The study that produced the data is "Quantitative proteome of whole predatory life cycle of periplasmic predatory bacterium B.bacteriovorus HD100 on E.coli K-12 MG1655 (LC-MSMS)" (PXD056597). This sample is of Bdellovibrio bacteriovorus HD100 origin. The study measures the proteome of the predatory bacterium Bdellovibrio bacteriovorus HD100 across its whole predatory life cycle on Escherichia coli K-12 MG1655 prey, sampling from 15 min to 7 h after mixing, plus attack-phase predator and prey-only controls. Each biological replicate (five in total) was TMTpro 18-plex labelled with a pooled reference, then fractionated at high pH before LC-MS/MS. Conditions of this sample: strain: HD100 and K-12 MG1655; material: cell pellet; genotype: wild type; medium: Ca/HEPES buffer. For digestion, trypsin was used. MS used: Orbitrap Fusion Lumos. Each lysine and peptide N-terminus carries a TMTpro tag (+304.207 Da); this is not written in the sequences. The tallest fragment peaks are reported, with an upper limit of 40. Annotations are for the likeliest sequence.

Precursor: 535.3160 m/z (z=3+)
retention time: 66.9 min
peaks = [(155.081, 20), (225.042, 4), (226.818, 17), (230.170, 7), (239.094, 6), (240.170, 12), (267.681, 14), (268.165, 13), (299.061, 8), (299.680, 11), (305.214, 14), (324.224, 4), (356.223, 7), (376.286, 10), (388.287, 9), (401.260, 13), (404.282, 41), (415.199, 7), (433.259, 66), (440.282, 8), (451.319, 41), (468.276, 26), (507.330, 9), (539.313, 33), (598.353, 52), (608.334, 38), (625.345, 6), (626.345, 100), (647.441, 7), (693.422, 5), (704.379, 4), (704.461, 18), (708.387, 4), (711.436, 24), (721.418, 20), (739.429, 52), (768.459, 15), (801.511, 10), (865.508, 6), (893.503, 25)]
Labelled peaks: y1+ +K at 451.319 | y2+ +M(ox) at 598.353 | y2++ at 299.680 | y3+ +I at 711.436 | y3++ at 356.223 | y4+ +G at 768.459 | y5+ +P at 865.508 | y5++ at 433.259 | b1+ +Y at 468.276 | b2+ +A at 539.313 | b3+ +S at 626.345 | b4+ +L at 739.429 | b6+ +PG at 893.503 | y2-CH4SO++ at 267.681 | y3-CH4SO+ at 647.441 | y3-H2O+ at 693.422 | y3-CH4SO++ at 324.224 | y4-CH4SO+ at 704.461 | y5-CH4SO+ at 801.511 | y5-CH4SO++ at 401.260 | b3-H2O+ at 608.334 | b4-H2O+ at 721.418 | a1+ at 440.282 | PG internal at 155.081 | LPG internal at 268.165 | PGIM(ox) internal at 415.199 | whole tag at 305.214
First choice: YASLPGIM(ox)K [near certain, 99%]
Monoisotopic mass: 1602.9300 Da
Explained intensity: 83%
Bonds covered: 8 of 8
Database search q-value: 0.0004
Precursor neutral mass: 1602.926 Da
Stretches of unproven order: none